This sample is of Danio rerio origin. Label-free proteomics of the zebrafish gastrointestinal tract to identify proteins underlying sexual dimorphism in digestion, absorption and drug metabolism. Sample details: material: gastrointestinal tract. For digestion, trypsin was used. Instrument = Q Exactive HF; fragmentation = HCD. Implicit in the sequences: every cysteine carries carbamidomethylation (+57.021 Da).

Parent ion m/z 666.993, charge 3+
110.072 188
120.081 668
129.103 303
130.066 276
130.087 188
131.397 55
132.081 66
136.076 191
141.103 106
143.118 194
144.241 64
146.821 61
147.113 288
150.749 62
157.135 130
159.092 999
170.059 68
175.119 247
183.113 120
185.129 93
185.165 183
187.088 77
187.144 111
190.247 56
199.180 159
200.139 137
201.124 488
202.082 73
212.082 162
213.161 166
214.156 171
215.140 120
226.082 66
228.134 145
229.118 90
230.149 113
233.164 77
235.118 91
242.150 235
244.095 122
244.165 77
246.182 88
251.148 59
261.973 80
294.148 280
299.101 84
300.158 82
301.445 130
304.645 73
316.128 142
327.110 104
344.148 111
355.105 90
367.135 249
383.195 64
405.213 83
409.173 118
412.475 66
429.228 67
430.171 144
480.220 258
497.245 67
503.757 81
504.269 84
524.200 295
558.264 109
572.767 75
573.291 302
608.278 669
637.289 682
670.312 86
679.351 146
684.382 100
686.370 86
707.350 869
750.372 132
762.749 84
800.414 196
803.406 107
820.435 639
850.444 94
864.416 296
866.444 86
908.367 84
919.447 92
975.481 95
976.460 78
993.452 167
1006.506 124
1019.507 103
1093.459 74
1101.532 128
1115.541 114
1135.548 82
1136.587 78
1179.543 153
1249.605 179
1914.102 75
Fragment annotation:
mz,ion
147.113,y1 +K
294.148,y2 +M(ox)
409.173,y3 +D
524.200,y4 +D
637.289,y5 +L
750.372,y6 +I
864.416,y7 +N
993.452,y8 +E
1179.543,y9 +W
367.135,b3 +DNH
480.220,b4 +I
608.278,b5 +Q
304.645,b5^2+
707.350,b6 +V
820.435,b7 +I
1006.506,b8 +W
503.757,b8^2+
1135.548,b9 +E
1249.605,b10 +N
129.103,y1-H2O
130.087,y1-NH3
230.149,y2-CH4SO
573.291,y5-CH4SO
686.370,y6-CH4SO
800.414,y7-CH4SO
1115.541,y9-CH4SO
803.406,b7-NH3
202.082,a2
679.351,a6
185.165,internal VI-CO
200.139,internal QV-CO
201.124,internal LD-CO
213.161,internal VI
214.156,internal IQ-CO
226.082,internal EN-H2O
228.134,internal QV
229.118,internal LD
242.150,internal IQ
244.095,internal EN
251.148,internal HI
316.128,internal WE
344.148,internal LDD
430.171,internal WEN
110.072,imm H
159.092,imm W
Candidate sequences:
  DNHIQVIWENILDDM(ox)K (prob. 99%)
Bonds covered: 13 of 15
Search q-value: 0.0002
Precursor neutral mass: 1997.957 Da
Order not shown by the fragments: D1-H3